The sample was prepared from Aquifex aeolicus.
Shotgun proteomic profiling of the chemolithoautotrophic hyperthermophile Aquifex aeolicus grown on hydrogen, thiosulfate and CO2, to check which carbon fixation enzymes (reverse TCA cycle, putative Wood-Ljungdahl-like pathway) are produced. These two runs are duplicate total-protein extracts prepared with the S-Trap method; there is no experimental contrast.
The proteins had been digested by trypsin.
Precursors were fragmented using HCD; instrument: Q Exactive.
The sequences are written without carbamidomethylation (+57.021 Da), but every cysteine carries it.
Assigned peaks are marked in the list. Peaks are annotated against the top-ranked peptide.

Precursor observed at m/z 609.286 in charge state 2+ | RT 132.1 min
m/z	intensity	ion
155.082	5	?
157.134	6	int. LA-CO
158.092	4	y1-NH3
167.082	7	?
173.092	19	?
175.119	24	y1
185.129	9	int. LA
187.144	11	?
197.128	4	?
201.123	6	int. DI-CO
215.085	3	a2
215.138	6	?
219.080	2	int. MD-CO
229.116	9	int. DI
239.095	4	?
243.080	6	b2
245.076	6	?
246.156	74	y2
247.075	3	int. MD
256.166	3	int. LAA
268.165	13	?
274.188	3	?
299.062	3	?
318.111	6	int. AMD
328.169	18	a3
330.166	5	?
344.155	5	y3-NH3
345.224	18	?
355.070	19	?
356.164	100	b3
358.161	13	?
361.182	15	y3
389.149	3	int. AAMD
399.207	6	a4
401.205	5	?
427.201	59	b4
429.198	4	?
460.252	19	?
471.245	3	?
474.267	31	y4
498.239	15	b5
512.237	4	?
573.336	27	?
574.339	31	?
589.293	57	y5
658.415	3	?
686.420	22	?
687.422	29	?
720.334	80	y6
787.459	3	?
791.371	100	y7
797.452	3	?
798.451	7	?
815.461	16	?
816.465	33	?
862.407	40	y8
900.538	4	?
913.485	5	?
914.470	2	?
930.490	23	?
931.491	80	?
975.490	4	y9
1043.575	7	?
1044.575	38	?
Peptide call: (pyro)-QMLAAMDIDAR, probability 0.99
Chemical formula: C50H84N14O17S2
Matched intensity: 58%
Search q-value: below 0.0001
Organism: Aquifex aeolicus
Residues the ladder does not order: Q1-M2
Likely co-fragmented peptide: ATLDELIDAVR/2 at m/z 608.33, with b2 173.092, y2 274.188, y3 345.224, b4 401.205, y4 460.252, y5 573.336, y6 686.420, y7 815.461, y8 930.490, y9 1043.575